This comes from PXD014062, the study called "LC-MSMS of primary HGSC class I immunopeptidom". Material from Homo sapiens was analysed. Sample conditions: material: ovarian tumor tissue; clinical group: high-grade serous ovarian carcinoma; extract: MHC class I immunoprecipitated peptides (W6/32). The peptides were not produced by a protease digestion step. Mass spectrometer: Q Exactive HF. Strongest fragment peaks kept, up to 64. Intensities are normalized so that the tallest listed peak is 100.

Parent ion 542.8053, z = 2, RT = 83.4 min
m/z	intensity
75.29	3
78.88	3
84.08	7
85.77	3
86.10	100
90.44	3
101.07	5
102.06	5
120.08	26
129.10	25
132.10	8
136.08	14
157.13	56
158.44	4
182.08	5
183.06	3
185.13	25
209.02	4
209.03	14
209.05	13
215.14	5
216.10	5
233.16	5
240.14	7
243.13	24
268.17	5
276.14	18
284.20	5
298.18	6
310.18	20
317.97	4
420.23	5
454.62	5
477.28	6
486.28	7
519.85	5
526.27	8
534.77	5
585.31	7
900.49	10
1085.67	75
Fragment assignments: 182.08 = y1 +Y, 310.18 = y2 +K, 585.31 = y4 +FQ, 900.49 = y7 +TTI, 185.13 = b2 +AL, 420.23 = y3-H2O, 268.17 = b3-H2O, 157.13 = a2, 215.14 = int(LT), 276.14 = int(FQ), 84.08 = imm. K-NH3, 86.10 = imm. L/I, 101.07 = imm. Q, 120.08 = imm. F, 136.08 = imm. Y
Interpretation: ALTTIFQKY
Posterior probability: 98%
Alternatives: none close
Mass error: -0.4 ppm; Share of listed intensity explained: 55%; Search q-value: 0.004; Taxon: Homo sapiens; Precursor neutral mass: 1083.596 Da; Stretches of unproven order: A1-L2, T3-I5, F6-Q7